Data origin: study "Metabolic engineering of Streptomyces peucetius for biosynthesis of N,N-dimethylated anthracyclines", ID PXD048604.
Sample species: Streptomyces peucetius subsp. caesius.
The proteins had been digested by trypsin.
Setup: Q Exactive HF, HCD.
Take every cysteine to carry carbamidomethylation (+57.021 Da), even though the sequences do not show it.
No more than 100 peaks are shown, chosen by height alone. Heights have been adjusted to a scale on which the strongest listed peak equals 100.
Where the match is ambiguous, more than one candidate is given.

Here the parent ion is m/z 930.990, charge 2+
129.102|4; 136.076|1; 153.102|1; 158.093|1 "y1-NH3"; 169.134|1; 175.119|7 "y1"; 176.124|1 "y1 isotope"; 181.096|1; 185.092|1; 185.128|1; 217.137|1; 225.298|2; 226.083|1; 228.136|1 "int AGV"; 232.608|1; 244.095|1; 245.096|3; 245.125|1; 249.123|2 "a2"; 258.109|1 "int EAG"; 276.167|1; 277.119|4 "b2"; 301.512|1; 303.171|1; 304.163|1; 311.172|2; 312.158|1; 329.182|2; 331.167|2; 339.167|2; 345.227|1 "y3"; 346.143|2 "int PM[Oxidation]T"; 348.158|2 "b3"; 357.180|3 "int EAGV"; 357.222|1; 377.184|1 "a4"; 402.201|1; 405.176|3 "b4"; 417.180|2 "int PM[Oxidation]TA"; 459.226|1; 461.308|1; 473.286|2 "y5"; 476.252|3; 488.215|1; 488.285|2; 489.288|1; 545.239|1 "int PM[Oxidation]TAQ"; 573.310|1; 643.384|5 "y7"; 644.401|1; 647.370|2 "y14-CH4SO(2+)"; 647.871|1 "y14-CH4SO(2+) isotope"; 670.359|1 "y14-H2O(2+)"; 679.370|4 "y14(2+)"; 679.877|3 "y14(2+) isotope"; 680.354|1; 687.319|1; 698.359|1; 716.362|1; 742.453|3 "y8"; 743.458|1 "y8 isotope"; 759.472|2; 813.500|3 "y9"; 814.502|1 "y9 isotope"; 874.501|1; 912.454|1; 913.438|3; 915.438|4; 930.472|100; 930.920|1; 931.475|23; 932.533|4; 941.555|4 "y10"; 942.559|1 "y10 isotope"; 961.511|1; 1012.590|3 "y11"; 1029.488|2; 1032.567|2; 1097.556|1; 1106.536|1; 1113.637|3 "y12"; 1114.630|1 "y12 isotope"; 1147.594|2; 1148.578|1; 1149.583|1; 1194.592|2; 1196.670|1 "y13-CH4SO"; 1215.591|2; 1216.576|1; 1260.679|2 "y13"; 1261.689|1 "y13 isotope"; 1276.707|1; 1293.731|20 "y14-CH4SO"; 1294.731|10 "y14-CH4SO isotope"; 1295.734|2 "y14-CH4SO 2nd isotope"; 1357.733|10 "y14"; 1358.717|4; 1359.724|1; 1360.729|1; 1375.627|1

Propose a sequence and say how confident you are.
FEAGVPM[Oxidation]TAQAVGLGAAVR
P(correct): 99%